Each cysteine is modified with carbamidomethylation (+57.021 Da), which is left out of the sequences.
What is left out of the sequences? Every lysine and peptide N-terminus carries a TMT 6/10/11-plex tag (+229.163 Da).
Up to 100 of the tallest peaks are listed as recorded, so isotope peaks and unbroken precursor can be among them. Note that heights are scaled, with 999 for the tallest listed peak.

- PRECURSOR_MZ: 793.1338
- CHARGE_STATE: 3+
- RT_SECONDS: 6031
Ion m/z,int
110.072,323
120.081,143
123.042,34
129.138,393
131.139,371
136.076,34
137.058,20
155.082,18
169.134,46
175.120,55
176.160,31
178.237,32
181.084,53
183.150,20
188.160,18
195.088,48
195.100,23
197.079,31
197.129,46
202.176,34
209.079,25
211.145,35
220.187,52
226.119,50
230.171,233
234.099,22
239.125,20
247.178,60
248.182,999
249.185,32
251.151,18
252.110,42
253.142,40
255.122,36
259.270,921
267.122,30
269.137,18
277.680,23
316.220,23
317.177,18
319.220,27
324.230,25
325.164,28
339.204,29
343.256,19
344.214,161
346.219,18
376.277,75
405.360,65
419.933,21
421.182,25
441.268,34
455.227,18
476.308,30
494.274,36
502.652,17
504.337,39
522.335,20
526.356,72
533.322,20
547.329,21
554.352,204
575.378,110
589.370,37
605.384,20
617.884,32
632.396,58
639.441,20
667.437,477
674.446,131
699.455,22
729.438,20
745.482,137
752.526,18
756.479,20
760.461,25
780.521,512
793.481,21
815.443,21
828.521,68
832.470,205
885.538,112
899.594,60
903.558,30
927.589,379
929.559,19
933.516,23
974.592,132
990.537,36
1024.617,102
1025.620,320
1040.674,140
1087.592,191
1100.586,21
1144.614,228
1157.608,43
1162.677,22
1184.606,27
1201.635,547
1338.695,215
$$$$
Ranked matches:
1) VFVVATGALLSPTM[Oxidation]IQQK | 90%
Modified residues: oxidation on M14
Calculated mass: 2376.3856 Da
Matched intensity: 20%
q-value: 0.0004
Source protein: Stage V sporulation protein AD (spoVAD, P40869)
Position in protein: 302-319
Precursor neutral mass: 2376.380 Da
Fragment matches:
| m/z | ion |
|---|---|
| 120.081 | immonium F |
| 129.138 | reporter |
| 131.139 | reporter |
| 230.171 | tag ion |
| 376.277 | y1 |
| 476.308 | b2 |
| 504.337 | y2 |
| 575.378 | b3 |
| 632.396 | y3 |
| 674.446 | b4 |
| 745.482 | b5 |
| 828.521 | b6-H2O |
| 885.538 | b7-H2O |
| 903.558 | b7 |
| 974.592 | b8 |

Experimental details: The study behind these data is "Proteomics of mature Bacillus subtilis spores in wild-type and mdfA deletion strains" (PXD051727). In terms of species, the sample is from Bacillus subtilis PY79. Sample details: strain: PY79; material: mature spores; extract: high pH reversed-phase peptide fraction; fraction: 8. The proteins underwent trypsin digestion. The mass spectrometer was Orbitrap Fusion.